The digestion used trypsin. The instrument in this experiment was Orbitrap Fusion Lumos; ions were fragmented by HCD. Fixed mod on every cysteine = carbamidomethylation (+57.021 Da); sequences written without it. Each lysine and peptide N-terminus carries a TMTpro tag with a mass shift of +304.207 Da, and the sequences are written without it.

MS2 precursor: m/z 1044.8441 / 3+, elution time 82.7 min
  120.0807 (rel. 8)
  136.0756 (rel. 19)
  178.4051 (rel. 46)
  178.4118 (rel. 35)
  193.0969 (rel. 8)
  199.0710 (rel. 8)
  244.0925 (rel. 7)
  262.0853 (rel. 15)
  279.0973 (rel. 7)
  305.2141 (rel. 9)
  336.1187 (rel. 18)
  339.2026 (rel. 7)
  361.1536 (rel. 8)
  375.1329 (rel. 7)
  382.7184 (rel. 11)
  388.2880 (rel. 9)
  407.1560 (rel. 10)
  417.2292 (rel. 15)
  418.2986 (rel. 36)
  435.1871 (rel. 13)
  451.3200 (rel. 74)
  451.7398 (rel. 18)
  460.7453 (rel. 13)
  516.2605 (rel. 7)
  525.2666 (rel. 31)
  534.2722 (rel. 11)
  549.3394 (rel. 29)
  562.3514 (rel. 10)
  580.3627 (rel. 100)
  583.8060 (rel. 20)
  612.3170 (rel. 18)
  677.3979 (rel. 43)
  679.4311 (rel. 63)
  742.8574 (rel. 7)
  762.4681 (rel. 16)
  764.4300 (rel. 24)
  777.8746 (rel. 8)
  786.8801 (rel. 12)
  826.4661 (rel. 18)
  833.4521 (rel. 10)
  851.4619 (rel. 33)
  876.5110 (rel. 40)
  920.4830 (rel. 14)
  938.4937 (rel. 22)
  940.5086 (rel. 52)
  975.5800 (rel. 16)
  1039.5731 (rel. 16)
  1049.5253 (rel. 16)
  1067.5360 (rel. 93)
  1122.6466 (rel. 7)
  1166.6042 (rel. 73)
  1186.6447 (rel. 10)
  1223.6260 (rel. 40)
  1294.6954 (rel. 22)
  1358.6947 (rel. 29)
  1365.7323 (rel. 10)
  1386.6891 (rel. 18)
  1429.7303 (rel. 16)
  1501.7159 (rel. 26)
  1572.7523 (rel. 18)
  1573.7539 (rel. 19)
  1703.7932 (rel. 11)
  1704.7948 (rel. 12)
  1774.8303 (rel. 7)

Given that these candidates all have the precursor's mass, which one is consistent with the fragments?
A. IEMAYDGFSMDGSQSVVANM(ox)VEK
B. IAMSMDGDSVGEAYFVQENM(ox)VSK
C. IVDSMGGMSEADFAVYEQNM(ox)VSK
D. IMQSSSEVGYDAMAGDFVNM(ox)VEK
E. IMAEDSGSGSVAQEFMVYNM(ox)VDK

D
Matches among the b and y ions: 6 for A, 2 for B, 2 for C, 23 for D and 3 for E.

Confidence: 99%
What each peak is: 120.0807 imm(F); 136.0756 imm(Y); 244.0925 internal AGD; 262.0853 internal NM(ox); 279.0973 internal YD; 305.2141 cleaved tag; 336.1187 internal GYD; 361.1536 internal VNM(ox); 375.1329 internal MAGD; 407.1560 internal GYDA; 418.2986 b1; 435.1871 internal VGYD; 451.3200 y1; 549.3394 b2; 562.3514 y2-H2O; 580.3627 y2; 677.3979 b3; 679.4311 y3; 762.4681 y4-CH4SO; 764.4300 b4; 826.4661 y4; 833.4521 b5-H2O; 851.4619 b5; 876.5110 y5-CH4SO; 920.4830 b6-H2O; 938.4937 b6; 940.5086 y5; 975.5800 y6-CH4SO; 1039.5731 y6; 1049.5253 b7-H2O; 1067.5360 b7; 1122.6466 y7-CH4SO; 1166.6042 b8; 1186.6447 y7; 1223.6260 b9; 1294.6954 y9-CH4SO; 1358.6947 y9; 1365.7323 y10-CH4SO; 1386.6891 b10; 1429.7303 y10; 1501.7159 b11; 1572.7523 b12; 1573.7539 b12 isotope; 1703.7932 b13; 1704.7948 b13 isotope; 1774.8303 b14